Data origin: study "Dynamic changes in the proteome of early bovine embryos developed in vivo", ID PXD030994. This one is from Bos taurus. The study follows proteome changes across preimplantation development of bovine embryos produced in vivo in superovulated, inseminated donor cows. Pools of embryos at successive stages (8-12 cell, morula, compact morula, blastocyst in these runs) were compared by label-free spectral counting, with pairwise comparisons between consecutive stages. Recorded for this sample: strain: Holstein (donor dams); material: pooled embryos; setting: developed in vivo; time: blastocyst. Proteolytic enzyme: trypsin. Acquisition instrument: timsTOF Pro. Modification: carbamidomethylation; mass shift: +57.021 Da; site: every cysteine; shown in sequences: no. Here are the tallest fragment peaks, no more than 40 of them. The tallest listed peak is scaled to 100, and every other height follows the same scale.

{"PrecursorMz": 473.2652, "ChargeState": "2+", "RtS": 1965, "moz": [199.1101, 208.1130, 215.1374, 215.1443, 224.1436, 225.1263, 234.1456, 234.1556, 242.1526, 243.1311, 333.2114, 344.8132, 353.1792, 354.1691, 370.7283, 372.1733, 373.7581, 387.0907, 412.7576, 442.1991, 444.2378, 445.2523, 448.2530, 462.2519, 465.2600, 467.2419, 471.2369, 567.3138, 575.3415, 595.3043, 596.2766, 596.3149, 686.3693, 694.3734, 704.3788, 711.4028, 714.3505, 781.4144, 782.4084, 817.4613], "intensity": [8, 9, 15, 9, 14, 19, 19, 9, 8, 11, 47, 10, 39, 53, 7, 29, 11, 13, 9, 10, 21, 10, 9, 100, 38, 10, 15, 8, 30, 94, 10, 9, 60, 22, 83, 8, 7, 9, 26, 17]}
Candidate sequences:
* QLELEVSK | secure, 99%
Molecular formula: C41H72N10O15
Protein's organism: Bos taurus
Neutral mass: 944.516 Da
Residues whose order the peaks leave open: S7-K8
Fragment ions:
462.25,y4
595.30,b5-H2O
704.38,y6
686.37,y6-H2O
354.17,b3-NH3
333.21,y3
353.18,b3-H2O
575.34,y5
372.17,internal ELE
694.37,b6-H2O
444.24,y4-H2O
225.13,b2-NH3
234.15,y2
817.46,y7
215.14,internal LE-CO
224.14,b2-H2O
243.13,internal LE
467.24,b4-NH3
781.41,b7-H2O
242.15,b2